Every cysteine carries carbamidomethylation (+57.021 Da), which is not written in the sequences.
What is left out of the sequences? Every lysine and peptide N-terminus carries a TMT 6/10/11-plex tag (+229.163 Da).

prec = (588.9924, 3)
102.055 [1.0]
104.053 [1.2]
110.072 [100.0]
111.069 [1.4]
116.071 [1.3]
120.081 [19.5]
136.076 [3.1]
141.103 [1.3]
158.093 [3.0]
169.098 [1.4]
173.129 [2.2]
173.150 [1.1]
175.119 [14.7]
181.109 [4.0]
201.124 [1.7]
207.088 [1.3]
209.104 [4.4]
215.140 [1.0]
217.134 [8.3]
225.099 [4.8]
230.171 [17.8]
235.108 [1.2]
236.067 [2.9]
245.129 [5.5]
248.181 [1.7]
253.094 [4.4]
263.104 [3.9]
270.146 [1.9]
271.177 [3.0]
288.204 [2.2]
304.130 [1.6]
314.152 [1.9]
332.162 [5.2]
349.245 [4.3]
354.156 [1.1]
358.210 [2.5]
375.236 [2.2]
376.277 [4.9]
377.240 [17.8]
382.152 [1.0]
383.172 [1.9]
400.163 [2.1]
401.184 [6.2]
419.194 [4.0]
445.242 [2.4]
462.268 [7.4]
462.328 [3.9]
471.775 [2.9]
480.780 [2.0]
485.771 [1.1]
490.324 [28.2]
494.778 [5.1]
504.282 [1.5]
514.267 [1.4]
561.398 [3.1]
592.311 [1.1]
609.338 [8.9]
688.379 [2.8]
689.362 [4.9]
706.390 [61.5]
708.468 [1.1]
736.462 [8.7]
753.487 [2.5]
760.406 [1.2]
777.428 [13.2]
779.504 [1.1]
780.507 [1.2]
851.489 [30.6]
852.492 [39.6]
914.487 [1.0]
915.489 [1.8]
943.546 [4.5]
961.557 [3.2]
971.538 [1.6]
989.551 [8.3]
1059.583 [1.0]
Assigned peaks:
110.072  immonium H
120.081  immonium F
141.103  internal-AP-CO
158.093  y1-NH3
169.098  internal-AP
173.129  internal-SI-CO
175.119  y1
181.109  internal-HA-CO
201.124  internal-SI
209.104  internal-HA
217.134  internal-PF-CO
225.099  internal-DH-CO
230.171  intact tag
235.108  internal-FS
245.129  internal-PF
253.094  internal-DH
263.104  internal-FD
271.177  y2-NH3
288.204  y2
314.152  internal-PFS-H2O
332.162  internal-PFS
349.245  a1
358.210  y3-NH3
375.236  y3
377.240  b1
400.163  internal-FDH
419.194  internal-PFSS
445.242  y4-NH3
462.268  y4
462.328  a2
485.771  b6-H2O^2
490.324  b2
494.778  b6^2
561.398  a3
592.311  y5-NH3
609.338  y5
688.379  y6-H2O
689.362  y6-NH3
706.390  y6
708.468  a4
736.462  b4
760.406  y7-NH3
777.428  y7
851.489  b5
914.487  y8
1059.583  b7
Top candidate: FLVFDHAPFSSIR
ID confidence: 0.99
PTMs: only the fixed ones; Formula: C82[13C]4H126N19[15N]O20; Monoisotopic mass: 1763.9562 Da; Mass error: -0.5 ppm; Bonds covered: 11 of 12; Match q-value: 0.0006; Precursor neutral mass: 1763.955 Da; Residues whose order the peaks leave open: V3-F4

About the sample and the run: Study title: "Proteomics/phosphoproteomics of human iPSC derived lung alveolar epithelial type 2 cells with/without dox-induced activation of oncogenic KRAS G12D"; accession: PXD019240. In terms of species, the sample is from Homo sapiens. Recorded for this sample: strain: iPSC line with NKX2-1 GFP and SFTPC tdTomato reporters; material: iPSC-derived alveolar epithelial type 2 cells; genotype: doxycycline-inducible KRAS G12D in AAVS1; extract: whole proteome; tmt mix: doxycycline vs vehicle. Protease for the digest: trypsin. The measurements were made on Q Exactive HF-X. The peak lists were processed by MaxQuant, which moves fragments of known charge to their 1+ m/z.